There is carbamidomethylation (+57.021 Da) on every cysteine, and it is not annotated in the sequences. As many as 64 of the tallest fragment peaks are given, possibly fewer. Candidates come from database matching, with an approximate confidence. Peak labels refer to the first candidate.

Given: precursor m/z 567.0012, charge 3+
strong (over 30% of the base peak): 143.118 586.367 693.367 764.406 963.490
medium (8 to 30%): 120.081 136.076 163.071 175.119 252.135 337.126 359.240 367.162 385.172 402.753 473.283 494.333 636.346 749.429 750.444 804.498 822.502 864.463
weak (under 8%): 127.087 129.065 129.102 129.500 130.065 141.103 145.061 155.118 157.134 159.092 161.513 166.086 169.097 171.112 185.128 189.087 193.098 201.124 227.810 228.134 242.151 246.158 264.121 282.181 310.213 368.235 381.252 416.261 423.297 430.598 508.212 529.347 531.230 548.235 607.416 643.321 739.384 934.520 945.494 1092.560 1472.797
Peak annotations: 175.119 [y1+ +R], 246.158 [y2+ +A], 359.240 [y3+ +L], 473.283 [y4+ +N], 636.346 [y5+ +Y], 693.367 [y6+ +G], 764.406 [y7+ +A], 169.097 [b2+ +AP], 282.181 [b3+ +L], 381.252 [b4+ +V], 494.333 [b5+ +I], 607.416 [b6+ +I], 822.502 [b9+ +GTG], 804.498 [b9-H2O+], 141.103 [a2+], 129.065 [internal AG], 143.118 [internal IG-CO], 157.134 [internal LA-CO], 171.112 [internal IG], 185.128 [internal LA], 228.134 [internal NL], 242.151 [internal GLA], 310.213 [internal PLV], 423.297 [internal PLVI], 136.076 [immonium Y]
Top candidate: APLVIIGTGLAGYNLAR
Est. probability: 99%
PTMs: none; Theoretical neutral mass: 1697.9828 Da; Error: -0.6 ppm; Backbone bonds with an ion: 13 of 16; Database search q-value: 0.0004; Species: Pseudomonas aeruginosa; Observed mass: 1697.982 Da; Residues the ladder does not order: A1-P2, G7-G9

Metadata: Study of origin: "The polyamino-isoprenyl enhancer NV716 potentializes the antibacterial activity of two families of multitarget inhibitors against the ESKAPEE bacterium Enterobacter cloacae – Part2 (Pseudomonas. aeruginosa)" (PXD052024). Sample from Pseudomonas aeruginosa BWHPSA046. Conditions of this sample: strain: PAO1; material: total cell lysate; extract: streptavidin enrichment of desthiobiotin-clicked proteins. enzyme=trypsin. Measurements were performed with Q Exactive Plus as the instrument. The peak lists were processed by MaxQuant, which moves fragments of known charge to their 1+ m/z.